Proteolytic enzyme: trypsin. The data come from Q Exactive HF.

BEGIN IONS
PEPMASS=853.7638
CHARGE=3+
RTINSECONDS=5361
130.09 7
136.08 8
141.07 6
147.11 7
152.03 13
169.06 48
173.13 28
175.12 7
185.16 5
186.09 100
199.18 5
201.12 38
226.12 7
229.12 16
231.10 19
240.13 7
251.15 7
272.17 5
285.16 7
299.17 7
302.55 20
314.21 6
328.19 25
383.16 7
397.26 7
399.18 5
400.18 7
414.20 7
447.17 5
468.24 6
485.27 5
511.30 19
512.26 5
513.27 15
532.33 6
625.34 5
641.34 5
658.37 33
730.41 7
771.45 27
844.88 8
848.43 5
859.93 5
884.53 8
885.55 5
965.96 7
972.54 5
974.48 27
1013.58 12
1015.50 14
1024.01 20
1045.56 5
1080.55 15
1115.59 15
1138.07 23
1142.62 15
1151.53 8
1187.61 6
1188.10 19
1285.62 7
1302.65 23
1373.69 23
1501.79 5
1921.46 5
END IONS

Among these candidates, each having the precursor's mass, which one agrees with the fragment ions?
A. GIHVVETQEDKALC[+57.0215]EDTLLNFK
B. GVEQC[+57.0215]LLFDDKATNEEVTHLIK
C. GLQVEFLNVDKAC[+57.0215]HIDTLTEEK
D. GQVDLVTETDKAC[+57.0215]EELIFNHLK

Select D (GQVDLVTETDKAC[+57.0215]EELIFNHLK). Series b and y, matched ions: 2 for A, 2 for B, 3 for C and 20 for D.

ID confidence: near certain
Marked peaks: 130.09 -> y1-NH3+ | 147.11 -> y1+ | 169.06 -> b2-NH3+ | 173.13 -> int(VT-CO) | 186.09 -> b2+ | 201.12 -> int(VT) | 229.12 -> int(DL) | 231.10 -> int(TE) | 251.15 -> int(HL) | 285.16 -> b3+ | 314.21 -> int(LVT) | 328.19 -> int(VDL) | 383.16 -> b4-NH3+ | 397.26 -> y3+ | 399.18 -> int(FNH) | 400.18 -> b4+ | 447.17 -> int(TETD) | 485.27 -> a5+ | 511.30 -> y4+ | 512.26 -> int(IFNH) | 513.27 -> b5+ | 641.34 -> y5-NH3+ | 658.37 -> y5+ | 771.45 -> y6+ | 884.53 -> y7+ | 965.96 -> y16-NH3++ | 974.48 -> y16++ | 1013.58 -> y8+ | 1015.50 -> y17-NH3++ | 1024.01 -> y17++ | 1080.55 -> y18++ | 1138.07 -> y19++ | 1142.62 -> y9+ | 1187.61 -> y20++ | 1285.62 -> y10-NH3+ | 1302.65 -> y10+ | 1373.69 -> y11+ | 1501.79 -> y12+